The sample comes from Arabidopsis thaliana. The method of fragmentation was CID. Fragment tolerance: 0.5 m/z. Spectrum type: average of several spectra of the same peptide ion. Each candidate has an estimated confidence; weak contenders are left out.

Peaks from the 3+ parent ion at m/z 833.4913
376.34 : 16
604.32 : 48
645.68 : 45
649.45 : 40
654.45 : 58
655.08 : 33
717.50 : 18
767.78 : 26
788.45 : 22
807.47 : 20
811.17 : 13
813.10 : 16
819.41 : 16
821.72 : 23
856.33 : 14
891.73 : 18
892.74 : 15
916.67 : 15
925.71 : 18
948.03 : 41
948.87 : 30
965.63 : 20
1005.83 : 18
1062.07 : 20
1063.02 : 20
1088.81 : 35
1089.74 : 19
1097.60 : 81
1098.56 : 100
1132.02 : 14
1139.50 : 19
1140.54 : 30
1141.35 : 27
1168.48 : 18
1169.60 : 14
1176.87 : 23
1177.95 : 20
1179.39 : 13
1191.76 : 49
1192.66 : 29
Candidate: [+304.2054]-ALDLASK[+304.2054]PEGTGTPTK[+304.2054] (0.99)
Molecular formula: C89[13C]21H188N27[15N]3O34 | Protein match: Uncharacterized protein At2g37660, chloroplastic (At2g37660, O80934) | Residues: 297-312 | Residues whose order the peaks leave open: S6-K7, P8-E9, G10-T11, G12-T13, P14-K16
Peak annotations:
376.34 : 16 = b1
604.32 : 48 = b3
645.68 : 45 = unassigned
649.45 : 40 = y3
654.45 : 58 = b7 2+
655.08 : 33 = unassigned
717.50 : 18 = b4
767.78 : 26 = b9 2+
788.45 : 22 = b5
807.47 : 20 = y5
811.17 : 13 = unassigned
813.10 : 16 = unassigned
819.41 : 16 = unassigned
821.72 : 23 = unassigned
856.33 : 14 = y11 2+
891.73 : 18 = y12 2+
892.74 : 15 = unassigned
916.67 : 15 = b13-H2O 2+
925.71 : 18 = b13 2+
948.03 : 41 = y13 2+
948.87 : 30 = unassigned
965.63 : 20 = y7
1005.83 : 18 = y14 2+
1062.07 : 20 = y15 2+
1063.02 : 20 = unassigned
1088.81 : 35 = unassigned
1089.74 : 19 = unassigned
1097.60 : 81 = unassigned
1098.56 : 100 = unassigned
1132.02 : 14 = unassigned
1139.50 : 19 = unassigned
1140.54 : 30 = unassigned
1141.35 : 27 = unassigned
1168.48 : 18 = unassigned
1169.60 : 14 = unassigned
1176.87 : 23 = unassigned
1177.95 : 20 = unassigned
1179.39 : 13 = unassigned
1191.76 : 49 = y9
1192.66 : 29 = y9 13C